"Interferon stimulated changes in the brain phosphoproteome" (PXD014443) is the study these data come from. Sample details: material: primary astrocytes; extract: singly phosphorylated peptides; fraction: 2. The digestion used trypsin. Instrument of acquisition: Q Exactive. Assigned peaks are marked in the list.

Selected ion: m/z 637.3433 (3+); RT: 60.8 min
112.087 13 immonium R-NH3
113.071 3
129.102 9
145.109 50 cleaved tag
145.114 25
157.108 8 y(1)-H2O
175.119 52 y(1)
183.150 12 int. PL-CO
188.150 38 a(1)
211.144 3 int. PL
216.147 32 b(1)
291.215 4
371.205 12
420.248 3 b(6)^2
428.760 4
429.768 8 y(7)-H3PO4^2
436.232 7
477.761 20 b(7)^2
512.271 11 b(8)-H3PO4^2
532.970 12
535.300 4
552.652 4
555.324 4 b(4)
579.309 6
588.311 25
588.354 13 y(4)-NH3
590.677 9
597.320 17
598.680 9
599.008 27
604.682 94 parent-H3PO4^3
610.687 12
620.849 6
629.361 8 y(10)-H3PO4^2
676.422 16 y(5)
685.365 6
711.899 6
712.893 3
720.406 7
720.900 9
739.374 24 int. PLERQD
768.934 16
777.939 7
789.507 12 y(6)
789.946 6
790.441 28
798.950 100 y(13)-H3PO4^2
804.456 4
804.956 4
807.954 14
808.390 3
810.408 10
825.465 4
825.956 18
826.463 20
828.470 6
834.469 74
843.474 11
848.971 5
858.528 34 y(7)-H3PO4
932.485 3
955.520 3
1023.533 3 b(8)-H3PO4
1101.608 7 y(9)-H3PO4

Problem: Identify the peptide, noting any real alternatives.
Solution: (+144.10)-APLERQDS(+79.97)LASAK(+144.10)R, 0.99

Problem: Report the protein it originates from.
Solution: Sorting nexin-33 (Snx33, Q4VAA7), residues 162 to 175.

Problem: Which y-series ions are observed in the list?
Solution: y1, y5 and y6.

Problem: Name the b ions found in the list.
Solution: b1, b4, b6 and b7.

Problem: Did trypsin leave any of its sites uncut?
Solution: Cleavage was missed after R5 and K13, for a total of 2.